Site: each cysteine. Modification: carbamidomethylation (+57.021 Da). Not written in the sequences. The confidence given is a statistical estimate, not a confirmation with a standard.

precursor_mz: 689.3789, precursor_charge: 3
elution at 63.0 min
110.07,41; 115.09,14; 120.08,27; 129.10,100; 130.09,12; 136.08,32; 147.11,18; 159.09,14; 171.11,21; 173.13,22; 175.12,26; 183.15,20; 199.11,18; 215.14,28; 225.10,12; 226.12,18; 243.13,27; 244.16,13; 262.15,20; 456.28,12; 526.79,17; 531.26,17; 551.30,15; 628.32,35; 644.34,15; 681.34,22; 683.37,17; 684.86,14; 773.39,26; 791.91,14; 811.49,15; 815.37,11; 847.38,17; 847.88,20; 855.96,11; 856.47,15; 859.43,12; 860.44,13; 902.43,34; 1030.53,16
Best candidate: ELLKDVLPQKEEINQGGR (confidence 99%)
Modified residues: none
Formula: C89H152N26O30
Error: -0.9 ppm
Matched intensity: 38%
Bond coverage: 11 of 17
Neutral mass: 2065.115 Da
Ion assignments:
- 175.12: y1
- 215.14: a2
- 243.13: b2
- 456.28: internal LKDV
- 531.26: y5
- 628.32: y11²⁺
- 644.34: y6
- 683.37: parent-H2O³⁺
- 684.86: y12²⁺
- 773.39: y7
- 791.91: y14²⁺
- 811.49: b7
- 855.96: y15²⁺
- 856.47: y15²⁺ isotope
- 902.43: y8
- 1030.53: y9

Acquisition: The material is from Homo sapiens. The sample: method: strong cation exchange fractionation; extract: strong cation exchange peptide fraction; fraction: SCX fraction X. Protein digestion was performed with trypsin. The fragmentation method was HCD.